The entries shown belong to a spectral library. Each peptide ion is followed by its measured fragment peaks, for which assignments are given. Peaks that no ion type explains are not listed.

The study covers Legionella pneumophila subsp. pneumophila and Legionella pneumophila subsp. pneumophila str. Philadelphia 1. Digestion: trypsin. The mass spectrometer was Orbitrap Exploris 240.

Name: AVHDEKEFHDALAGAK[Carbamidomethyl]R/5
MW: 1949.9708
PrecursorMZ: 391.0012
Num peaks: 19
120.08 22 imm F
143.12 100 a2
171.11 11 b2
175.12 34 y1
216.14 11 y3(2+)
244.65 21 y4(2+)
280.17 21 y5(2+)
308.17 12 b3
352.16 10 int. VHD
360.23 15 y2
403.52 8 b10(3+)
423.20 28 b4
431.27 20 y3
488.29 100 y4
498.27 9 y9(2+)
559.33 81 y5
604.77 18 b10(2+)
640.29 9 b11(2+)
672.42 12 y6
Posterior probability: 90%

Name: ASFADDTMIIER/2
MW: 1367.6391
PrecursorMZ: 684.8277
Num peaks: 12
120.08 100 imm F
131.08 17 a2
159.08 33 b2
175.12 23 y1
306.15 8 b3
530.33 11 y4
661.37 15 y5
762.42 27 y6
877.44 26 y7
992.47 59 y8
1063.51 44 y9
1210.57 8 y10
Posterior probability: 99%

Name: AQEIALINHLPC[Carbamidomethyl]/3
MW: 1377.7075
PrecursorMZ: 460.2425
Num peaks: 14
133.04 22 imm C(cam)
179.05 53 y1
183.08 19 b2-NH3
200.10 59 b2
276.10 74 y2
329.15 50 b3
365.19 100 int. INH
389.18 11 y3
425.20 23 b4-NH3
442.23 19 b4
478.27 32 int. LINH
513.27 12 b5
626.34 13 b6
640.29 12 y5
Posterior probability: 99%

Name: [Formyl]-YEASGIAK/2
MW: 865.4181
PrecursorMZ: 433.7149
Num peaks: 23
129.10 35 y1-H2O
130.09 14 y1-NH3
136.08 100 imm Y
147.11 36 y1
164.07 59 a1
192.07 11 b1
198.09 11 int. ASG-H2O
200.14 12 y2-H2O
216.10 11 int. ASG
218.15 61 y2
258.14 14 int. SGI
293.11 10 a2
321.11 44 b2
329.18 13 y7-H2O(2+)
331.23 8 y3
388.25 19 y4
424.71 9 precursor-H2O(2+)
475.29 50 y5
518.19 11 b5-H2O
528.32 8 y6-H2O
546.32 95 y6
657.36 12 y7-H2O
675.37 5 y7
Posterior probability: 90%

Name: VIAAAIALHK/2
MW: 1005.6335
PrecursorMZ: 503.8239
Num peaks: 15
129.10 8 y1-H2O
130.09 6 y1-NH3
147.11 13 y1
185.13 9 int. IA
185.16 100 a2
213.16 45 b2
214.12 8 int. AAA
266.16 13 y2-H2O
284.17 22 y2
397.26 8 y3
468.30 11 y4
581.38 11 y5
652.41 15 y6
723.45 18 y7
794.49 70 y8
Posterior probability: 99%

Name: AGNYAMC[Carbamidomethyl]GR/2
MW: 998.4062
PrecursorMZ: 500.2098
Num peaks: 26
129.07 18 b2
136.08 26 imm Y
158.09 4 y1-NH3
172.07 8 int. GN
175.12 11 y1
215.11 4 a3
232.14 10 y2
243.11 36 b3
250.12 17 int. NY-CO
278.11 5 int. NY
292.08 3 int. MC[Carbamidomethyl]
335.14 4 int. GNY
375.14 9 y3-NH3
378.18 10 a4
389.14 7 b4-NH3
392.17 26 y3
406.17 4 b4
460.18 3 b5-NH3
506.19 4 y4-NH3
523.21 74 y4
594.25 100 y5
757.31 46 y6
854.33 6 y7-NH3
871.36 7 y7
911.35 11 y8-NH3
928.37 7 y8
Posterior probability: 99%